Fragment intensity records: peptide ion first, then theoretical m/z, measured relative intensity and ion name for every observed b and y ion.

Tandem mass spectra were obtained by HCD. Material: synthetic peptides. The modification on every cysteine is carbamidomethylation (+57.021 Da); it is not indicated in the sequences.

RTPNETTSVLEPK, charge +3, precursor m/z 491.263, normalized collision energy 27
moz 147.113 relInt 11 annotation y1, moz 187.108 relInt 8 annotation y3(2+), moz 235.130 relInt 3 annotation b4(2+),
moz 243.650 relInt 1 annotation y4(2+), moz 244.166 relInt 93 annotation y2, moz 258.156 relInt 19 annotation b2,
moz 293.184 relInt 4 annotation y5(2+), moz 299.651 relInt 15 annotation b5(2+), moz 336.700 relInt 2 annotation y6(2+),
moz 350.175 relInt 11 annotation b6(2+), moz 373.208 relInt 12 annotation y3, moz 387.224 relInt 5 annotation y7(2+),
moz 437.748 relInt 1 annotation y8(2+), moz 469.252 relInt 58 annotation b4, moz 486.292 relInt 66 annotation y4,
moz 585.361 relInt 42 annotation y5, moz 598.294 relInt 100 annotation b5, moz 614.812 relInt 8 annotation b11(2+),
moz 663.338 relInt 8 annotation b12(2+), moz 672.393 relInt 98 annotation y6, moz 699.342 relInt 28 annotation b6,
moz 773.440 relInt 82 annotation y7, moz 800.390 relInt 13 annotation b7, moz 874.488 relInt 18 annotation y8,
moz 887.422 relInt 9 annotation b8, moz 986.490 relInt 8 annotation b9, moz 1003.531 relInt 3 annotation y9

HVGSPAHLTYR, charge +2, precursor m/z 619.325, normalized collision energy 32
moz 175.119 relInt 12 annotation y1, moz 237.135 relInt 51 annotation b2, moz 381.188 relInt 7 annotation b4,
moz 429.235 relInt 5 annotation y7(2+), moz 472.751 relInt 4 annotation y8(2+), moz 550.796 relInt 6 annotation y10(2+),
moz 686.337 relInt 4 annotation b7, moz 689.373 relInt 4 annotation y5, moz 857.463 relInt 26 annotation y7,
moz 944.495 relInt 5 annotation y8, moz 1001.516 relInt 100 annotation y9, moz 1100.585 relInt 24 annotation y10

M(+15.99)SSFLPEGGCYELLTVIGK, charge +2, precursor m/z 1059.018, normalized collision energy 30
moz 147.113 relInt 5 annotation y1, moz 204.134 relInt 14 annotation y2, moz 235.075 relInt 53 annotation b2,
moz 317.218 relInt 17 annotation y3, moz 322.107 relInt 8 annotation b3, moz 416.287 relInt 5 annotation y4,
moz 469.175 relInt 26 annotation b4, moz 517.334 relInt 14 annotation y5, moz 582.259 relInt 8 annotation b5,
moz 630.419 relInt 8 annotation y6, moz 743.503 relInt 7 annotation y7, moz 768.392 relInt 37 annotation y14(2+),
moz 872.545 relInt 5 annotation y8, moz 1252.661 relInt 5 annotation y11, moz 1309.682 relInt 6 annotation y12,
moz 1535.777 relInt 100 annotation y14

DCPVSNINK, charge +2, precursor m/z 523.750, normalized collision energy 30
moz 147.113 relInt 5 annotation y1, moz 261.156 relInt 5 annotation y2, moz 276.065 relInt 30 annotation b2,
moz 373.118 relInt 1 annotation b3, moz 374.240 relInt 3 annotation y3, moz 386.222 relInt 34 annotation y7(2+),
moz 488.283 relInt 3 annotation y4, moz 575.315 relInt 24 annotation y5, moz 674.383 relInt 9 annotation y6,
moz 771.436 relInt 100 annotation y7

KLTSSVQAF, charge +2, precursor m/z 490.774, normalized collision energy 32
moz 166.086 relInt 100 annotation y1, moz 237.123 relInt 36 annotation y2, moz 242.186 relInt 3 annotation b2,
moz 308.687 relInt 3 annotation b6(2+), moz 343.234 relInt 5 annotation b3, moz 365.182 relInt 2 annotation y3,
moz 372.716 relInt 3 annotation b7(2+), moz 408.235 relInt 2 annotation b8(2+), moz 430.266 relInt 2 annotation b4,
moz 464.250 relInt 1 annotation y4, moz 517.298 relInt 19 annotation b5, moz 551.282 relInt 1 annotation y5,
moz 616.366 relInt 33 annotation b6, moz 744.425 relInt 23 annotation b7, moz 815.462 relInt 11 annotation b8

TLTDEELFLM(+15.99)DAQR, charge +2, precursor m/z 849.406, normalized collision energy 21
moz 175.119 relInt 15 annotation y1, moz 215.139 relInt 28 annotation b2, moz 303.178 relInt 16 annotation y2,
moz 316.187 relInt 12 annotation b3, moz 374.215 relInt 12 annotation y3, moz 431.214 relInt 10 annotation b4,
moz 448.718 relInt 1 annotation y7(2+), moz 489.242 relInt 35 annotation y4, moz 505.260 relInt 1 annotation y8(2+),
moz 560.256 relInt 14 annotation b5, moz 569.782 relInt 1 annotation y9(2+), moz 634.303 relInt 3 annotation y10(2+),
moz 636.277 relInt 59 annotation y5, moz 689.299 relInt 26 annotation b6, moz 691.816 relInt 2 annotation y11(2+),
moz 742.340 relInt 44 annotation y12(2+), moz 749.361 relInt 82 annotation y6, moz 798.882 relInt 3 annotation y13(2+),
moz 802.383 relInt 31 annotation b7, moz 896.429 relInt 100 annotation y7, moz 949.451 relInt 20 annotation b8,
moz 1009.514 relInt 44 annotation y8, moz 1062.535 relInt 11 annotation b9, moz 1138.556 relInt 25 annotation y9,
moz 1209.571 relInt 7 annotation b10, moz 1267.599 relInt 10 annotation y10, moz 1324.598 relInt 3 annotation b11,
moz 1382.626 relInt 13 annotation y11, moz 1395.635 relInt 4 annotation b12, moz 1483.673 relInt 19 annotation y12,
moz 1523.693 relInt 3 annotation b13

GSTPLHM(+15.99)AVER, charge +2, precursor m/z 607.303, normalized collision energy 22
moz 175.119 relInt 4 annotation y1, moz 246.108 relInt 1 annotation b3, moz 304.162 relInt 2 annotation y2,
moz 379.684 relInt 5 annotation y6(2+), moz 403.230 relInt 1 annotation y3, moz 456.245 relInt 3 annotation b5,
moz 474.267 relInt 3 annotation y4, moz 484.753 relInt 100 annotation y8(2+), moz 535.277 relInt 21 annotation y9(2+),
moz 578.793 relInt 1 annotation y10(2+), moz 593.304 relInt 6 annotation b6, moz 621.302 relInt 8 annotation y5,
moz 740.340 relInt 2 annotation b7, moz 758.361 relInt 12 annotation y6, moz 811.377 relInt 1 annotation b8,
moz 871.445 relInt 2 annotation y7, moz 910.445 relInt 2 annotation b9, moz 968.498 relInt 14 annotation y8,
moz 1039.488 relInt 4 annotation b10

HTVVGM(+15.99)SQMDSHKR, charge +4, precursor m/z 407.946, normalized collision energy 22
moz 175.119 relInt 4 annotation y1, moz 219.129 relInt 2 annotation b4(2+), moz 220.640 relInt 1 annotation y3(2+),
moz 239.114 relInt 7 annotation b2, moz 247.640 relInt 4 annotation b5(2+), moz 264.156 relInt 14 annotation y4(2+),
moz 301.148 relInt 1 annotation y7(3+), moz 303.214 relInt 3 annotation y2, moz 321.157 relInt 15 annotation b6(2+),
moz 330.159 relInt 5 annotation y8(3+), moz 338.182 relInt 28 annotation b3, moz 364.673 relInt 3 annotation b7(2+),
moz 379.171 relInt 8 annotation y9(3+), moz 387.190 relInt 28 annotation y6(2+), moz 398.178 relInt 9 annotation y10(3+),
moz 431.201 relInt 2 annotation y11(3+), moz 437.251 relInt 13 annotation b4, moz 440.273 relInt 1 annotation y3,
moz 451.219 relInt 12 annotation y7(2+), moz 494.272 relInt 55 annotation b5, moz 494.735 relInt 100 annotation y8(2+),
moz 527.305 relInt 4 annotation y4, moz 568.253 relInt 13 annotation y9(2+), moz 596.763 relInt 24 annotation y10(2+),
moz 641.308 relInt 7 annotation b6, moz 642.332 relInt 5 annotation y5, moz 646.298 relInt 1 annotation y11(2+),
moz 728.340 relInt 1 annotation b7, moz 773.372 relInt 6 annotation y6, moz 856.398 relInt 1 annotation b8

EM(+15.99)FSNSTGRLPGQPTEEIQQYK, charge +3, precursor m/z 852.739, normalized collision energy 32
moz 147.113 relInt 21 annotation y1, moz 277.085 relInt 82 annotation b2, moz 310.176 relInt 50 annotation y2,
moz 424.154 relInt 15 annotation b3, moz 438.235 relInt 27 annotation y3, moz 566.293 relInt 33 annotation y4,
moz 568.285 relInt 38 annotation y9(2+), moz 679.377 relInt 26 annotation y5, moz 808.420 relInt 32 annotation y6,
moz 872.455 relInt 33 annotation y15(2+), moz 922.979 relInt 21 annotation y16(2+), moz 937.463 relInt 25 annotation y7,
moz 966.495 relInt 31 annotation y17(2+), moz 1023.516 relInt 29 annotation y18(2+), moz 1038.510 relInt 28 annotation y8,
moz 1067.032 relInt 41 annotation y19(2+), moz 1135.563 relInt 100 annotation y9, moz 1139.515 relInt 10 annotation b10,
moz 1140.566 relInt 47 annotation y20(2+), moz 1320.643 relInt 8 annotation y11, moz 1417.696 relInt 19 annotation y12

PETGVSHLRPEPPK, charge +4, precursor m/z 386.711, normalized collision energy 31
moz 147.113 relInt 41 annotation y1, moz 171.113 relInt 5 annotation y3(2+), moz 227.103 relInt 47 annotation b2,
moz 244.166 relInt 35 annotation y2, moz 325.191 relInt 21 annotation y8(3+), moz 326.510 relInt 8 annotation b9(3+),
moz 328.150 relInt 13 annotation b3, moz 341.218 relInt 84 annotation y3, moz 354.201 relInt 19 annotation y9(3+),
moz 385.172 relInt 32 annotation b4, moz 401.875 relInt 100 annotation b11(3+), moz 406.231 relInt 28 annotation y11(3+),
moz 418.753 relInt 37 annotation y7(2+), moz 434.226 relInt 46 annotation b12(3+), moz 439.914 relInt 17 annotation y12(3+),
moz 484.240 relInt 15 annotation b5, moz 487.283 relInt 54 annotation y8(2+), moz 489.262 relInt 28 annotation b9(2+),
moz 530.799 relInt 82 annotation y9(2+), moz 537.788 relInt 19 annotation b10(2+), moz 567.314 relInt 7 annotation y5,
moz 580.333 relInt 14 annotation y10(2+), moz 602.309 relInt 49 annotation b11(2+), moz 608.844 relInt 69 annotation y11(2+),
moz 650.836 relInt 9 annotation b12(2+), moz 659.367 relInt 58 annotation y12(2+), moz 723.415 relInt 10 annotation y6,
moz 836.499 relInt 11 annotation y7

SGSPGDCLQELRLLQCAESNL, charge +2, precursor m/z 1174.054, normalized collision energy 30
moz 145.061 relInt 21 annotation b2, moz 232.093 relInt 19 annotation b3, moz 246.145 relInt 49 annotation y2,
moz 333.177 relInt 46 annotation y3, moz 462.219 relInt 22 annotation y4, moz 501.194 relInt 28 annotation b6,
moz 661.225 relInt 14 annotation b7, moz 693.287 relInt 91 annotation y6, moz 707.343 relInt 48 annotation b13(2+),
moz 763.885 relInt 16 annotation b14(2+), moz 774.309 relInt 34 annotation b8, moz 821.346 relInt 22 annotation y7,
moz 827.914 relInt 43 annotation b15(2+), moz 902.367 relInt 19 annotation b9, moz 1051.486 relInt 18 annotation b19(2+),
moz 1058.512 relInt 43 annotation y18(2+), moz 1203.615 relInt 92 annotation y10, moz 1300.595 relInt 68 annotation b12,
moz 1316.699 relInt 49 annotation y11, moz 1413.679 relInt 46 annotation b13, moz 1445.742 relInt 66 annotation y12,
moz 1526.763 relInt 100 annotation b14, moz 1573.800 relInt 53 annotation y13, moz 1654.822 relInt 99 annotation b15,
moz 1686.884 relInt 23 annotation y14, moz 1814.852 relInt 16 annotation b16, moz 1846.915 relInt 20 annotation y15

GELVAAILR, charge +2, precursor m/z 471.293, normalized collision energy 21
moz 175.119 relInt 3 annotation y1, moz 187.071 relInt 20 annotation b2, moz 272.184 relInt 1 annotation y5(2+),
moz 288.203 relInt 6 annotation y2, moz 300.155 relInt 48 annotation b3, moz 321.719 relInt 2 annotation y6(2+),
moz 378.261 relInt 17 annotation y7(2+), moz 399.224 relInt 20 annotation b4, moz 401.287 relInt 9 annotation y3,
moz 470.261 relInt 8 annotation b5, moz 472.324 relInt 29 annotation y4, moz 541.298 relInt 4 annotation b6,
moz 543.361 relInt 100 annotation y5, moz 642.430 relInt 49 annotation y6, moz 654.382 relInt 3 annotation b7,
moz 755.514 relInt 22 annotation y7, moz 767.466 relInt 1 annotation b8